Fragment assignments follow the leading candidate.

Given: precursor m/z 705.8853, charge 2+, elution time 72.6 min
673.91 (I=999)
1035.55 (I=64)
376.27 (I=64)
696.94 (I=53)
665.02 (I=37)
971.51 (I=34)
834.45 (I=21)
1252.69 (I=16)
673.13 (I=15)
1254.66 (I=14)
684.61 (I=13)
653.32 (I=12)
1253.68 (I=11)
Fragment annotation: 376.27 is y1 | 696.94 is prec-H2O^2 | 834.45 is y5 | 1035.55 is b7
Peptide call: [TMT6plex]-TM[Oxidation]VSQQDK[TMT6plex] (0.90)
Precursor error: -2.1 ppm
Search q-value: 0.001
Protein's organism: Rattus norvegicus
Precursor neutral mass: 1409.756 Da
Order not fixed by the main ion series: T1-V3, S4-D7

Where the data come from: The biological source of the sample is Rattus norvegicus. Digestion enzyme: trypsin. For these measurements the instrument was Orbitrap Fusion Lumos and fragmentation was done by CID. Fragments were measured at unit resolution, so match them within 0.5 m/z.